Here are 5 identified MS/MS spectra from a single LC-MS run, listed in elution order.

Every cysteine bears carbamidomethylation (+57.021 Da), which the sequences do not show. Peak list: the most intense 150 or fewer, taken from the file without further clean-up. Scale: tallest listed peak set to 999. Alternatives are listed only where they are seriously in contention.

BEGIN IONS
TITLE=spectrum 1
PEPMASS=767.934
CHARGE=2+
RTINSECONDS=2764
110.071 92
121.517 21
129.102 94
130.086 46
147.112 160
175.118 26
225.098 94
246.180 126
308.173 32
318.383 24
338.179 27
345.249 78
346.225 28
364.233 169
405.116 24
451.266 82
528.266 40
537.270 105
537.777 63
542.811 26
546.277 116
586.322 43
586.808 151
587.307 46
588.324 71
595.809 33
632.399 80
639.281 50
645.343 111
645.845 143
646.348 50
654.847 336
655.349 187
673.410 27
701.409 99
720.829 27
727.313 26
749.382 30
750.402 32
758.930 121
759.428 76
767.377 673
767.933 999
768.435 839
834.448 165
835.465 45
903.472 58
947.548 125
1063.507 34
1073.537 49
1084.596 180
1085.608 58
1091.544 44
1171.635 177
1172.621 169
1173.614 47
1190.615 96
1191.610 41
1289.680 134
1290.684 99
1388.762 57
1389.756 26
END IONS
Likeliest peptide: LLHSHISDTSVVVK
Certainty: firm
Neutral mass: 1533.853 Da
Fragment ions: 147.112 = y1 +K | 246.180 = y2 +V | 345.249 = y3 +V | 632.399 = y6 +TSV | 834.448 = y8 +SD | 947.548 = y9 +I | 1084.596 = y10 +H | 542.811 = y10^2 | 1171.635 = y11 +S | 586.322 = y11^2 | 654.847 = y12^2 +H | 364.233 = b3 +LLH | 451.266 = b4 +S | 588.324 = b5 +H | 701.409 = b6 +I | 903.472 = b8 +SD | 1091.544 = b10 +TS | 546.277 = b10^2 | 1190.615 = b11 +V | 595.809 = b11^2 | 1289.680 = b12 +V | 645.343 = b12^2 | 1388.762 = b13 +V | 129.102 = y1-H2O | 130.086 = y1-NH3 | 645.845 = y12-H2O^2 | 346.225 = b3-H2O | 1073.537 = b10-H2O | 537.270 = b10-H2O^2 | 1172.621 = b11-H2O | 586.808 = b11-H2O^2 | 673.410 = a6 | 758.930 = precursor-H2O^2 | 767.933 = precursor^2 | 225.098 = HS internal | 338.179 = LHS internal | 110.071 = imm H | 537.777 = b10-H2O^2 13C | 587.307 = b11-H2O^2 13C | 646.348 = y12-H2O^2 13C | 655.349 = y12^2 13C | 759.428 = precursor-H2O^2 13C | 768.435 = precursor^2 13C | 1085.608 = y10 13C | 1173.614 = b11-H2O 13C | 1191.610 = b11 13C | 1290.684 = b12 13C | 1389.756 = b13 13C

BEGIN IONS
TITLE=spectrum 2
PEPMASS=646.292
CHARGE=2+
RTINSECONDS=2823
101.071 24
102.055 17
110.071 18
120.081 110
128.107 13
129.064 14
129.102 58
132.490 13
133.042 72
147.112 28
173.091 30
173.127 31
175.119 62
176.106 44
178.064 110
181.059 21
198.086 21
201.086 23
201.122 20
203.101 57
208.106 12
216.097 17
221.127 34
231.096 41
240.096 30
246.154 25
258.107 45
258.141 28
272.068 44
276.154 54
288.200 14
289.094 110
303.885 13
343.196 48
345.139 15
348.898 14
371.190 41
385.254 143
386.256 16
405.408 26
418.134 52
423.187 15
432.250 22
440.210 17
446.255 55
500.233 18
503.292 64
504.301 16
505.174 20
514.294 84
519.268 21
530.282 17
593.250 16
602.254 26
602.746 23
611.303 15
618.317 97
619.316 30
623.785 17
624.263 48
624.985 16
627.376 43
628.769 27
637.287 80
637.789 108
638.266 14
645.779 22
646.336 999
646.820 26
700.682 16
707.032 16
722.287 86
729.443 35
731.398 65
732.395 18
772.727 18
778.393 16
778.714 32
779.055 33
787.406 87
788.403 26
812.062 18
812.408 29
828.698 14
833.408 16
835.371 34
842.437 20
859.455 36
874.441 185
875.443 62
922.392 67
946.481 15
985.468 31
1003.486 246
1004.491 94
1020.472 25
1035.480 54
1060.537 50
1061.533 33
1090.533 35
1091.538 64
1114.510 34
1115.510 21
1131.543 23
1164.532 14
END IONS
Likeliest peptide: CQESCIEPIR
Certainty: firm
Neutral mass: 1290.569 Da
Fragment ions: 175.119 = y1 +R | 288.200 = y2 +I | 385.254 = y3 +P | 514.294 = y4 +E | 627.376 = y5 +I | 787.406 = y6 +C | 874.441 = y7 +S | 1003.486 = y8 +E | 1131.543 = y9 +Q | 289.094 = b2 +CQ | 418.134 = b3 +E | 505.174 = b4 +S | 985.468 = y8-H2O | 1114.510 = y9-NH3 | 272.068 = b2-NH3 | 133.042 = a1 | 637.287 = precursor-H2O^2 | 637.789 = precursor-NH3^2 | 345.139 = QES internal | 101.071 = imm Q | 102.055 = imm E | 386.256 = y3 13C | 788.403 = y6 13C | 875.443 = y7 13C | 1004.491 = y8 13C | 1115.510 = y9-NH3 13C

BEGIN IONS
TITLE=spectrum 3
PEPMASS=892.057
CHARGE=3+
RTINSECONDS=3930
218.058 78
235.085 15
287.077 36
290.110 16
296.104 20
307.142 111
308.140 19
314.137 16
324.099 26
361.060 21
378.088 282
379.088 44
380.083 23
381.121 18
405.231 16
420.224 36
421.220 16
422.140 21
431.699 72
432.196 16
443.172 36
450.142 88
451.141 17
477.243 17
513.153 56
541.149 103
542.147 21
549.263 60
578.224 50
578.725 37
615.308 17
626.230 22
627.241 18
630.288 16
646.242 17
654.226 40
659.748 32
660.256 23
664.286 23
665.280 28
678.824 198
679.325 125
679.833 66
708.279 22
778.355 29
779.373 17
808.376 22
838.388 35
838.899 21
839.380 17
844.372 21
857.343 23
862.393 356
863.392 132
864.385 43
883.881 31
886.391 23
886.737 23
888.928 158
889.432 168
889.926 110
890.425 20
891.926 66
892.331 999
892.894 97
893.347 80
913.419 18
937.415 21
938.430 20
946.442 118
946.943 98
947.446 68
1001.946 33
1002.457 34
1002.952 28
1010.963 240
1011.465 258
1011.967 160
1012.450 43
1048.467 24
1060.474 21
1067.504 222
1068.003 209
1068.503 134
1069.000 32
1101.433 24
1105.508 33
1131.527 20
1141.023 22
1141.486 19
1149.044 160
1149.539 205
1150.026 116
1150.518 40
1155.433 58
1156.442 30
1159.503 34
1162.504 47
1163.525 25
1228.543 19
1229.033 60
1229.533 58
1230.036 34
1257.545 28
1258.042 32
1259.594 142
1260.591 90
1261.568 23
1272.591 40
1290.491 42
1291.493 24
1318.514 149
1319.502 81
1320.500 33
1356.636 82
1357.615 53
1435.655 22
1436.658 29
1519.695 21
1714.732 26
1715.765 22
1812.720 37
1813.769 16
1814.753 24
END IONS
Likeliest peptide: CGCYIEDTRYPPGGSVPTDEICK
Certainty: firm
Neutral mass: 2673.149 Da
Fragment ions: 307.142 = y2 +CK | 420.224 = y3 +I | 549.263 = y4 +E | 664.286 = y5 +D | 862.393 = y7 +PT | 431.699 = y7^2 | 1105.508 = y10 +GSV | 1259.594 = y12 +PG | 630.288 = y12^2 | 1356.636 = y13 +P | 678.824 = y13^2 | 1519.695 = y14 +Y | 838.388 = y15^2 +R | 888.928 = y16^2 +T | 946.442 = y17^2 +D | 1010.963 = y18^2 +E | 1067.504 = y19^2 +I | 1149.044 = y20^2 +Y | 1229.033 = y21^2 +C | 1257.545 = y22^2 +G | 218.058 = b2 +CG | 378.088 = b3 +C | 541.149 = b4 +Y | 654.226 = b5 +I | 1155.433 = b9 | 578.224 = b9^2 | 1318.514 = b10 +Y | 659.748 = b10^2 | 708.279 = b11^2 +P | 857.343 = b15^2 | 1812.720 = b16 +V | 290.110 = y2-NH3 | 844.372 = y7-H2O | 1001.946 = y18-H2O^2 | 513.153 = a4 | 886.391 = precursor-NH3^3 | 296.104 = CY-CO internal | 324.099 = CY internal | 381.121 = GCY internal | 443.172 = PTDE internal | 379.088 = b3 13C | 542.147 = b4 13C | 578.725 = b9^2 13C | 679.325 = y13^2 13C | 679.833 = y13^2 13C2 | 863.392 = y7 13C | 889.432 = y16^2 13C | 889.926 = y16^2 13C2 | 890.425 = y16^2 13C3 | 946.943 = y17^2 13C | 947.446 = y17^2 13C2 | 1011.465 = y18^2 13C | 1011.967 = y18^2 13C2 | 1068.003 = y19^2 13C | 1068.503 = y19^2 13C2 | 1069.000 = y19^2 13C3 | 1149.539 = y20^2 13C | 1156.442 = b9 13C | 1229.533 = y21^2 13C | 1230.036 = y21^2 13C2 | 1258.042 = y22^2 13C | 1260.591 = y12 13C

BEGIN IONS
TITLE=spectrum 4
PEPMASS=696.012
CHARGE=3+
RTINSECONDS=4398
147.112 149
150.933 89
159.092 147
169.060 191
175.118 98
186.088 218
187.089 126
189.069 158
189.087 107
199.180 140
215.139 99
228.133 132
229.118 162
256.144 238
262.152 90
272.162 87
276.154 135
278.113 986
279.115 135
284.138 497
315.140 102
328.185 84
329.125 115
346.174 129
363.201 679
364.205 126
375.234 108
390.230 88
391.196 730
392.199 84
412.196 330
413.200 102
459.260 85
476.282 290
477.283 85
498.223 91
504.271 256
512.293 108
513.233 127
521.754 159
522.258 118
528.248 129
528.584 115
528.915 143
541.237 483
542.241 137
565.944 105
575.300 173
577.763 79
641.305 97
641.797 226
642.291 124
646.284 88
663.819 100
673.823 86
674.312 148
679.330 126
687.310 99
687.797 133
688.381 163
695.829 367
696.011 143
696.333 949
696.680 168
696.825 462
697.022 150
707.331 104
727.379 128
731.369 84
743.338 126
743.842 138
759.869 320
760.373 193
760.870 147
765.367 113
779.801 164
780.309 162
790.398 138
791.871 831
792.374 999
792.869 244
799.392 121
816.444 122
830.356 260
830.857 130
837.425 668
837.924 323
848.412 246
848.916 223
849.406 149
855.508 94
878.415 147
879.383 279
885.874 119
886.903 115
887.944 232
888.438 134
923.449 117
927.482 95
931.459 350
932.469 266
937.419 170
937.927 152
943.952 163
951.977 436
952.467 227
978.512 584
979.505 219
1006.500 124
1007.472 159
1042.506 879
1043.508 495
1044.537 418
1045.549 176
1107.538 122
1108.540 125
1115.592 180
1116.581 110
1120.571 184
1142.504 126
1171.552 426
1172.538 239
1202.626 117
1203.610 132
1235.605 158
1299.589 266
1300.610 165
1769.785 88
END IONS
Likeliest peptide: GGYILPWQEPAM[Oxidation]NTHLSR
Certainty: firm
Neutral mass: 2085.014 Da
Fragment ions: 175.118 = y1 +R | 262.152 = y2 +S | 375.234 = y3 +L | 512.293 = y4 +H | 727.379 = y6 +NT | 1042.506 = y9 +PAM[Oxidation] | 521.754 = y9^2 | 1171.552 = y10 +E | 1299.589 = y11 +Q | 743.338 = y12^2 +W | 791.871 = y13^2 +P | 848.412 = y14^2 +L | 278.113 = b3 +GGY | 391.196 = b4 +I | 504.271 = b5 +L | 978.512 = y9-CH4SO | 513.233 = y9-NH3^2 | 577.763 = y10-NH3^2 | 1235.605 = y11-CH4SO | 641.305 = y11-H2O^2 | 641.797 = y11-NH3^2 | 759.869 = y13-CH4SO^2 | 1006.500 = y17-NH3^2 | 363.201 = a4 | 476.282 = a5 | 696.011 = precursor^3 | 1043.508 = precursor^2 | 412.196 = PWQ internal | 541.237 = PWQE internal | 159.092 = imm W | 279.115 = b3 13C | 364.205 = a4 13C | 392.199 = b4 13C | 413.200 = PWQ internal 13C | 477.283 = a5 13C | 522.258 = y9^2 13C | 542.241 = PWQE internal 13C | 743.842 = y12^2 13C | 760.373 = y13-CH4SO^2 13C | 760.870 = y13-CH4SO^2 13C2 | 792.374 = y13^2 13C | 792.869 = y13^2 13C2 | 848.916 = y14^2 13C

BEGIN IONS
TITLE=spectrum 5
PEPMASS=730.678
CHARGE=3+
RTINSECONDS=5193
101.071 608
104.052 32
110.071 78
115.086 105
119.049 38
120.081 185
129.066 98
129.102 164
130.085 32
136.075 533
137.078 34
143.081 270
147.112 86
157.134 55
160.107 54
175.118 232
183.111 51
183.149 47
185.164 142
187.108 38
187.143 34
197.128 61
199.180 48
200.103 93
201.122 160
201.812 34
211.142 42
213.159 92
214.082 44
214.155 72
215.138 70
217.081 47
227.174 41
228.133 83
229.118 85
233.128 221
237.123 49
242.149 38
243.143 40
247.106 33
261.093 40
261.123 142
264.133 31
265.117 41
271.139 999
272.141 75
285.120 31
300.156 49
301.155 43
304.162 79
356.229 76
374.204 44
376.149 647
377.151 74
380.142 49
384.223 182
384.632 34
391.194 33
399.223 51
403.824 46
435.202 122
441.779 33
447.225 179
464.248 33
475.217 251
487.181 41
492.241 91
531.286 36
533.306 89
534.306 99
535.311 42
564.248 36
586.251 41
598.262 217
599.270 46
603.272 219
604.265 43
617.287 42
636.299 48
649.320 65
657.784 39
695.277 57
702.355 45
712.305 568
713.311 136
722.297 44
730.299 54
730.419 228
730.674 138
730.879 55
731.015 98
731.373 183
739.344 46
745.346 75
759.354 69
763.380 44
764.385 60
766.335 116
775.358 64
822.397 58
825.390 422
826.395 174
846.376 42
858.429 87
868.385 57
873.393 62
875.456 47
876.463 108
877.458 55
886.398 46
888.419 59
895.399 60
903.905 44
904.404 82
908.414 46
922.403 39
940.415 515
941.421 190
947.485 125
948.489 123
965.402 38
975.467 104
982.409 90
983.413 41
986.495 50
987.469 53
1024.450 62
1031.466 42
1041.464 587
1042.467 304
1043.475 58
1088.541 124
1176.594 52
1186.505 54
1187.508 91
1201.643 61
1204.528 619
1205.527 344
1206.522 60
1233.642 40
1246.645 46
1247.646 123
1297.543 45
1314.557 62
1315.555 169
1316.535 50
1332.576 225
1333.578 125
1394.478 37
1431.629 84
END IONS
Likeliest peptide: AAQIPYDVQYTDINYMER
Certainty: firm
Neutral mass: 2189.012 Da
Fragment ions: 175.118 = y1 +R | 304.162 = y2 +E | 435.202 = y3 +M | 598.262 = y4 +Y | 712.305 = y5 +N | 825.390 = y6 +I | 940.415 = y7 +D | 1041.464 = y8 +T | 1204.528 = y9 +Y | 1332.576 = y10 +Q | 903.905 = y14^2 | 143.081 = b2 +AA | 271.139 = b3 +Q | 384.223 = b4 +I | 858.429 = b8 | 986.495 = b9 +Q | 695.277 = y5-NH3 | 922.403 = y7-H2O | 1186.505 = y9-H2O | 1187.508 = y9-NH3 | 1315.555 = y10-NH3 | 657.784 = y10-H2O^2 | 846.376 = y13-H2O^2 | 464.248 = b5-NH3 | 115.086 = a2 | 243.143 = a3 | 356.229 = a4 | 730.674 = precursor^3 | 183.149 = IP-CO internal | 200.103 = AQ internal | 201.122 = DI-CO internal | 211.142 = IP internal | 214.155 = QI-CO internal | 217.081 = TD internal | 228.133 = VQ internal | 229.118 = DI internal | 233.128 = PY-CO internal | 237.123 = YT-CO internal | 242.149 = QI internal | 247.106 = YT-H2O internal | 261.123 = PY internal | 265.117 = YT internal | 374.204 = IPY internal | 376.149 = PYD internal | 380.142 = YTD internal | 391.194 = VQY internal | 475.217 = PYDV internal | 492.241 = VQYT internal | 603.272 = PYDVQ internal | 766.335 = PYDVQY internal | 101.071 = imm Q | 104.052 = imm M | 136.075 = imm Y | 137.078 = imm Y 13C | 272.141 = b3 13C | 377.151 = PYD internal 13C | 599.270 = y4 13C | 713.311 = y5 13C | 731.015 = precursor^3 13C | 826.395 = y6 13C | 904.404 = y14^2 13C | 941.421 = y7 13C | 1042.467 = y8 13C | 1043.475 = y8 13C2 | 1205.527 = y9 13C | 1206.522 = y9 13C2 | 1333.578 = y10 13C

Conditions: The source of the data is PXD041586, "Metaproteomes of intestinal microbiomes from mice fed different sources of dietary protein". Sample details: strain: C57BL/6J; material: feces; treatment: 20% casein protein diet. Peptides were produced with trypsin as the protease. Fragmentation by HCD; spectra measured on Q Exactive HF.